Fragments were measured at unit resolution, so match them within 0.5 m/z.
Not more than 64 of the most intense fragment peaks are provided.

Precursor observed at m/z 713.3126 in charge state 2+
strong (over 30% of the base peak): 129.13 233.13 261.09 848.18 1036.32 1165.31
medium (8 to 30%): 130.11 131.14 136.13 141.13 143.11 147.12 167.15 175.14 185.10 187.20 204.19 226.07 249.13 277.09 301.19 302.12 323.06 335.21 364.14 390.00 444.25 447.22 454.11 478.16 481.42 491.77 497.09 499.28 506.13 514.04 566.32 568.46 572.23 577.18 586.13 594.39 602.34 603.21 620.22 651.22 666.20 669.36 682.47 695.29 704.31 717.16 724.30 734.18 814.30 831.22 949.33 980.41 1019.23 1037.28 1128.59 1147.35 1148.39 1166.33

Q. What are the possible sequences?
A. LFESTNNNGNC[+57.0215]R
Match confidence: 99%

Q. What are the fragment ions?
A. 175.14 (y1 +R) | 335.21 (y2 +C[+57.0215]) | 506.13 (y4 +GN) | 620.22 (y5 +N) | 734.18 (y6 +N) | 848.18 (y7 +N) | 949.33 (y8 +T) | 1036.32 (y9 +S) | 1165.31 (y10 +E) | 261.09 (b2 +LF) | 390.00 (b3 +E) | 717.16 (y6-NH3) | 831.22 (y7-NH3) | 1147.35 (y10-H2O) | 1148.39 (y10-NH3) | 233.13 (a2) | 704.31 (prec-H2O++) | 1037.28 (y9 iso1) | 1166.33 (y10 iso1)

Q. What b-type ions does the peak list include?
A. b2 and b3.